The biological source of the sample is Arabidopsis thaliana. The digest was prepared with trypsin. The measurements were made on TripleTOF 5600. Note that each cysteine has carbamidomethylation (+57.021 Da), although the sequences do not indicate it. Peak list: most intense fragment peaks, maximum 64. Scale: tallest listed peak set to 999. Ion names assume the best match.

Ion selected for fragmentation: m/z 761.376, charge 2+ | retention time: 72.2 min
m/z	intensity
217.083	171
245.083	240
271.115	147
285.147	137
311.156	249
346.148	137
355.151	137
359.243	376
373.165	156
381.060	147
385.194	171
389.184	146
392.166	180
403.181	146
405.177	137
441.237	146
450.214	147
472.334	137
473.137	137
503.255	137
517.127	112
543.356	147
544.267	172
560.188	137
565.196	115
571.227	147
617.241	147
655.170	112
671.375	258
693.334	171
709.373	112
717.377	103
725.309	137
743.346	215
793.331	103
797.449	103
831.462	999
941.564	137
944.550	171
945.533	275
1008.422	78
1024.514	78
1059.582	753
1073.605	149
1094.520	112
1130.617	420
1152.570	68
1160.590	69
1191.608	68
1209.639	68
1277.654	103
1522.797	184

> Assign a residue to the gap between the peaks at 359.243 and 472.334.
The difference is 113.091, which corresponds to leucine or isoleucine (L/I), residue mass 113.084.

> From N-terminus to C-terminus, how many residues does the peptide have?
13 residues in total.

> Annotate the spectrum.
[(359.243, "y3 +ALR"), (472.334, "y4 +I"), (543.356, "y5 +A"), (831.462, "y7 +CQ"), (944.550, "y8 +L"), (1059.582, "y9 +D"), (1130.617, "y10 +A"), (1277.654, "y11 +F"), (245.083, "b2 +DE"), (217.083, "a2")]

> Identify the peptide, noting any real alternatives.
1. DEFADLCQAIALR | 99%

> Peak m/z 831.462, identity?
Ion: y7. m/z: 831.462. Corresponds to the last 7 residues (CQAIALR), charge 1+.

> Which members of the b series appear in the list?
b2.

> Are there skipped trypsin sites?
Zero missed sites.

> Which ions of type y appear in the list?
y3, y4, y5, y7, y8, y9, y10 and y11.